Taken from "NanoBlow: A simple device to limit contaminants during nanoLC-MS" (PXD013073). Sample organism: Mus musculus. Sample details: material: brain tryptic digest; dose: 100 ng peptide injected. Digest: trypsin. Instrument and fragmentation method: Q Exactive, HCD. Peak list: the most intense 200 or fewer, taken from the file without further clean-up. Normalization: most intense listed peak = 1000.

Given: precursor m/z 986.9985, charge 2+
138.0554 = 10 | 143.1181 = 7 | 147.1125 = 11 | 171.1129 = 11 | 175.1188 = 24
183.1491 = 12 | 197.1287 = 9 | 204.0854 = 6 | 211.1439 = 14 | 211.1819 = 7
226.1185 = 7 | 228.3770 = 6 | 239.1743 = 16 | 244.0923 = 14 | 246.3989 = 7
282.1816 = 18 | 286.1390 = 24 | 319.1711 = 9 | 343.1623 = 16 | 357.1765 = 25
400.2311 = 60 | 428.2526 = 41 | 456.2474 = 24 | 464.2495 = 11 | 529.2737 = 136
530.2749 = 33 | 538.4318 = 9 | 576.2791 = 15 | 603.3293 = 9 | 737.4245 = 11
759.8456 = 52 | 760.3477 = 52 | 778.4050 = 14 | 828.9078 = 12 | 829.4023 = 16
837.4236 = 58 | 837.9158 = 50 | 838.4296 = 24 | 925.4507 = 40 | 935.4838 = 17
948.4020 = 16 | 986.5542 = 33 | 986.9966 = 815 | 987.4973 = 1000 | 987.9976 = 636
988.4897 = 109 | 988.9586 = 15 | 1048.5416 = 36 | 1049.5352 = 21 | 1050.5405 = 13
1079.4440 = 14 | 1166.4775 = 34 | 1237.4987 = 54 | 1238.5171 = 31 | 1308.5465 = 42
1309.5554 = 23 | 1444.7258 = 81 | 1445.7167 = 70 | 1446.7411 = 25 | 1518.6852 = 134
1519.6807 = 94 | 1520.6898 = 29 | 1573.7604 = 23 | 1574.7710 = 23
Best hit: GLEGPWERPPPLDEPQR
Conf.: probable, 90%
Mods: none
Formula: C88H133N25O27
Theoretical neutral mass: 1971.9803 Da
Error: +1.1 ppm
Share of listed intensity explained: 73%
Protein match: Protein phosphatase 1 regulatory subunit 1B (Ppp1r1b, Q60829)
Stretches of unproven order: G1-L2, P5-R8, P9-D13, P15-Q16
Matched peaks:
a2 143.1181
b2 171.1129
y1 175.1188
PL-CO internal 183.1491
PL internal 211.1439
PQ internal 226.1185
b4 357.1765
y3 400.2311
y4 529.2737
y4 isotope 530.2749
y14-NH3^2 828.9078
y14-NH3^2 isotope 829.4023
y14^2 837.4236
b8 925.4507
precursor^2 986.9966
precursor^2 isotope 987.4973
precursor^2 2nd isotope 987.9976
y9 1048.5416
b13 1444.7258
b13 isotope 1445.7167
b14 1573.7604
b14 isotope 1574.7710